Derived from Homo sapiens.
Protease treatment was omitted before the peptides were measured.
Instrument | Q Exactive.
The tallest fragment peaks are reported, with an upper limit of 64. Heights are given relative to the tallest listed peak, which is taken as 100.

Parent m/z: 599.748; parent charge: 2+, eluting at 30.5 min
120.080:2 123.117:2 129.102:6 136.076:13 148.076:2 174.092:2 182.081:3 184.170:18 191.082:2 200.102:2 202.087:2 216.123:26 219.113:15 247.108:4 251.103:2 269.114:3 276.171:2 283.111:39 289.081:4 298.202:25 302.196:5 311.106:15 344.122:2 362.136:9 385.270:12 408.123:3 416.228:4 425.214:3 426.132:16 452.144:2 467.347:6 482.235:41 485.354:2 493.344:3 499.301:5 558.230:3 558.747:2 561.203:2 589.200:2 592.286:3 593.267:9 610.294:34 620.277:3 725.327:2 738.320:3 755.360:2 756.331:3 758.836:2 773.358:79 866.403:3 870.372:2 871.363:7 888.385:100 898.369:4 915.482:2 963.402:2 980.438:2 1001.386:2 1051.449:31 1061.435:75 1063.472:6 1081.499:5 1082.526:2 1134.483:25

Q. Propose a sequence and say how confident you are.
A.
* M[Oxidation]YDYQGRSY, probability 0.99

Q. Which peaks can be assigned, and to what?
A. 888.385 = y7+, 773.358 = y6+, 482.235 = y4+, 283.111 = a2+, 610.294 = y5+, 1051.449 = y8+, 426.132 = b3+, 311.106 = b2+, 136.076 = immonium Y, 362.136 = b3-CH4SO+, 593.267 = y5-NH3+, 871.363 = y7-NH3+, 247.108 = b2-CH4SO+, 756.331 = y6-NH3+, 182.081 = y1+, 592.286 = y5-H2O+, 269.114 = y2+, 408.123 = b3-H2O+, 425.214 = y3+, 870.372 = y7-H2O+, 589.200 = b4+, 251.103 = y2-H2O+, 561.203 = a4+